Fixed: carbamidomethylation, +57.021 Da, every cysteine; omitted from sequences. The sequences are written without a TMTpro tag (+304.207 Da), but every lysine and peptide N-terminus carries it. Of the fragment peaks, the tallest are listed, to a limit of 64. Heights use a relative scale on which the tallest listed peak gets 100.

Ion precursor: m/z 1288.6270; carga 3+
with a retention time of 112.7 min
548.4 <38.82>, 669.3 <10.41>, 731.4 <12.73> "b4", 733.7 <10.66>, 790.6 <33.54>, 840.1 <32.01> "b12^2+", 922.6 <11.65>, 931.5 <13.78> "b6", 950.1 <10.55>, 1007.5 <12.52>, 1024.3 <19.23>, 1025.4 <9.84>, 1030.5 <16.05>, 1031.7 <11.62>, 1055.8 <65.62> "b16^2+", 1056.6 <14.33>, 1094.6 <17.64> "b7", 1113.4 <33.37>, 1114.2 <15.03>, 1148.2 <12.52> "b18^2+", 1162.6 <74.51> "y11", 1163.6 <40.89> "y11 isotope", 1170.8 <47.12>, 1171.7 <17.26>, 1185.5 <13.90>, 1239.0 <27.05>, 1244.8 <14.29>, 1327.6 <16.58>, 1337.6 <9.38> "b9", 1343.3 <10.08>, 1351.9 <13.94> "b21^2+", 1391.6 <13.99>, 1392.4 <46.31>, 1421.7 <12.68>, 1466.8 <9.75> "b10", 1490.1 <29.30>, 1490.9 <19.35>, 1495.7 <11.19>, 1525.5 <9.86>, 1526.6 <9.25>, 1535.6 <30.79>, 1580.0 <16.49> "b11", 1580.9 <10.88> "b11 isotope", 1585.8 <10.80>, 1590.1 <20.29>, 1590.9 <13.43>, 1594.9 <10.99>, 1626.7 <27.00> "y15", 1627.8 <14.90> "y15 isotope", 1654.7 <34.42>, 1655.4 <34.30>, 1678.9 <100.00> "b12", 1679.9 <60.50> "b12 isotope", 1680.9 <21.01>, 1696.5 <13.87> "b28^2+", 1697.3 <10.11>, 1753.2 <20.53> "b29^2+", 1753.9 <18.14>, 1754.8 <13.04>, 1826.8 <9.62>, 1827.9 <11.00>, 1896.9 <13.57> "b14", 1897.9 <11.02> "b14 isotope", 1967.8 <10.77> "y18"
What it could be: {"ESPLSLYNEELVSMNVQGDYEPTDATGFININ": "90%"}
Mods: only the fixed ones
Chemical formula: C163[13C]7H260N38[15N]2O60S
Precursor error: +4.4 ppm
Intensity explained: 43%
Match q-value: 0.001
Species: Homo sapiens
Neutral mass: 3862.859 Da
Specificity: one end was not made by the enzyme

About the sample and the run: Organism(s): Homo sapiens. Retina punches were lysed in SDS/TEAB by bead beating and sonication, then S-Trap trypsin digested and TMTpro 16-plex labelled. The mixture was split into 20 online high-pH fractions, then run on low-pH 140-min RP LC on an Orbitrap Eclipse with SPS-MS3. The sample: material: retina (macular punch inferior to fovea); mixed in multiplex: post-mortem interval 12 h and 18 h, 7 donors; fraction: high pH fraction 23% acetonitrile. Enzyme used for proteolysis: trypsin. For these measurements the instrument was Orbitrap Eclipse and fragmentation was done by CID. Fragment tolerance: 0.5 m/z.